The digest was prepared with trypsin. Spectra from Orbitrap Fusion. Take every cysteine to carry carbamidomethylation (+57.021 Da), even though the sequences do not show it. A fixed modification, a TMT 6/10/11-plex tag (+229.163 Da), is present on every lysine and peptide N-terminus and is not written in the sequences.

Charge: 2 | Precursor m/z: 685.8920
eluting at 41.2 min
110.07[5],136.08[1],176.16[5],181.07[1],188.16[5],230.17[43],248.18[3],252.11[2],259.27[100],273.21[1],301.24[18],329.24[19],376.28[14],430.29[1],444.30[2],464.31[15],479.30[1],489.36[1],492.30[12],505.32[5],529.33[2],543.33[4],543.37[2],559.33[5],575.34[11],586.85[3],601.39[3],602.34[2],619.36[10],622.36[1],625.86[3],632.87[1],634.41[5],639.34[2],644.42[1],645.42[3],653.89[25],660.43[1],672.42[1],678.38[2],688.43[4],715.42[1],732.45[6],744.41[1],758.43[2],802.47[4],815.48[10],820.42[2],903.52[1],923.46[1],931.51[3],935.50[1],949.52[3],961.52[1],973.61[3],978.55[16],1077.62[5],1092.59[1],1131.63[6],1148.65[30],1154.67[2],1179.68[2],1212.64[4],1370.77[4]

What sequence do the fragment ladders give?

Precursor (2+) at m/z 685.8920: neutral mass 1369.769 Da.

y series from the C-terminal end, starting value H2O + H+ (19.018):
y1 376.28: +357.26 = K(+229.16)
y2 505.32: +129.04 = E
y3 619.36: +114.04 = N
y4 732.45: +113.09 = L/I
Remainder from the last y ion to MH+: 638.33 = unidentified residues

The b ladder begins at 1.007 (a proton) and is read from the N-terminus:
b1 329.24: +328.23 = V with the terminal +229.16
b2 492.30: +163.06 = Y
b3 639.34: +147.04 = M(+15.99)

Match: VYM(ox)INEK, calculated mass 1369.768 Da. The masses do not tell L from I, so that choice is not read from the ladders.

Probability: 99%
Assigned peaks: 136.08: imm(Y), 230.17: whole tag, 301.24: a1, 329.24: b1, 376.28: y1, 464.31: a2, 492.30: b2, 505.32: y2, 575.34: b3-CH4SO, 602.34: y3-NH3, 619.36: y3, 639.34: b3, 653.89: precursor-CH4SO^2+, 688.43: b4-CH4SO, 715.42: y4-NH3, 732.45: y4, 802.47: b5-CH4SO, 815.48: y5-CH4SO, 931.51: b6-CH4SO, 978.55: y6-CH4SO, 1370.77: precursor